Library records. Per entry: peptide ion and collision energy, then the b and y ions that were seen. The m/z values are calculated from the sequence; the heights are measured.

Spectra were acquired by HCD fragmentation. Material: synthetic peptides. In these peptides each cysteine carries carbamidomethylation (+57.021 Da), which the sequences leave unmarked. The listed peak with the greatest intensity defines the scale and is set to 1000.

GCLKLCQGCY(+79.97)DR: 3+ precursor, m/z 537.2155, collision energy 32
175.119(260) (y1); 218.059(590) (b2); 290.146(90) (y2); 331.143(90) (b3); 347.107(120) (y4^2)
366.680(30) (b6^2); 375.617(110) (y5^2); 430.710(20) (b7^2); 439.647(20) (y6^2); 459.238(40) (b4)
519.662(60) (y7^2); 533.176(510) (y3); 572.323(140) (b5); 576.204(30) (y8^2); 640.252(550) (y9^2)
693.206(460) (y4); 696.794(730) (y10^2); 732.353(130) (b6); 750.228(1000) (y5); 878.286(20) (y6)
917.433(30) (b8); 1038.317(120) (y7); 1151.401(250) (y8)

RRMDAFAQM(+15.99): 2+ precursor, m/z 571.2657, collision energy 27
166.053(750) (y1); 488.743(1000) (b8^2); 559.277(1000) (b4); 583.254(250) (y5)

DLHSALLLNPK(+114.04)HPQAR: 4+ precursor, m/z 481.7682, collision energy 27
175.119(10) (y1); 236.137(100) (y4^2); 246.156(10) (y2); 304.667(20) (y5^2); 316.510(80) (y7^3)
319.169(10) (b6^2); 354.525(40) (y8^3); 366.177(40) (b3); 374.215(10) (y3); 375.711(20) (b7^2)
392.220(40) (y9^3); 425.736(50) (y6^2); 429.914(20) (y10^3); 432.253(20) (b8^2); 453.209(20) (b4)
471.267(200) (y4); 474.262(1000) (y7^2); 524.246(140) (b5); 531.284(450) (y8^2); 560.306(10) (b14^3)
565.985(40) (y14^3); 587.826(190) (y9^2); 608.326(150) (y5); 637.330(400) (b6); 644.368(40) (y10^2)
727.399(10) (b12^2); 750.414(290) (b7); 850.464(10) (y6); 863.499(40) (b8); 947.517(20) (y7)